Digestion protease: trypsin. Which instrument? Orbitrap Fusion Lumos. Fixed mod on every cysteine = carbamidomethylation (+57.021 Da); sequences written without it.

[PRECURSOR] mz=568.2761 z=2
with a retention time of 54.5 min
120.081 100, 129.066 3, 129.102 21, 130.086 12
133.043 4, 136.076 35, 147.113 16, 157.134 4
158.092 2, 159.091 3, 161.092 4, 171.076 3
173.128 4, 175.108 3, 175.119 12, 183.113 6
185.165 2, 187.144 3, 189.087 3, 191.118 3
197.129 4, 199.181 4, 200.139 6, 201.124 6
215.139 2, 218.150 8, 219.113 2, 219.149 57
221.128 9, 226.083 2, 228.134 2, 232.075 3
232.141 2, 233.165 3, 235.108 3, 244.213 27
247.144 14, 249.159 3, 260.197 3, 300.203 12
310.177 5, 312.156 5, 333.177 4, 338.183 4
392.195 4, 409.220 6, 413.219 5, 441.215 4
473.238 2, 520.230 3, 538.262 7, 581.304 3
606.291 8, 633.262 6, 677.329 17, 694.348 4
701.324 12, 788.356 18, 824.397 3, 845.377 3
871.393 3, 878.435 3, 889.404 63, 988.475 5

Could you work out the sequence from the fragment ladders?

For the precursor at m/z 568.2761 in charge state 2+, the neutral mass is 1134.538 Da.

y ladder, read from the C-terminal end, beginning with water plus a proton (19.018):
y1 175.119: +156.101 = R
y3 409.220: +234.101 = a gap consistent with A + Y, or F + S, or H + P
y4 538.262: +129.042 = E
y5 701.324: +163.062 = Y
y6 788.356: +87.032 = S
y7 889.404: +101.048 = T
y8 988.475: +99.071 = V
Mass difference, last y ion to MH+: 147.07 = F

From these steps alone: FVTSYE<234.101>R.

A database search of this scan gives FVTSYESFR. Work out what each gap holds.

The gap of 234.101 is SF, calculated 234.100.
The whole peptide comes to 1134.535 Da, against 1134.538 measured.

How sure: 0.99
Marked peaks:
| m/z | ion |
|---|---|
| 120.08 | F immonium |
| 136.08 | Y immonium |
| 158.09 | y1-17 |
| 161.09 | int. TS-28 |
| 171.08 | int. TS-18 |
| 173.13 | int. VT-28 |
| 175.12 | y1 |
| 183.11 | int. VT-18 |
| 189.09 | int. TS |
| 201.12 | int. VT |
| 219.15 | a2 |
| 235.11 | int. SF |
| 247.14 | b2 |
| 392.20 | y3-17 |
| 409.22 | y3 |
| 538.26 | y4 |
| 701.32 | y5 |
| 788.36 | y6 |
| 871.39 | y7-18 |
| 889.40 | y7 |
| 988.48 | y8 |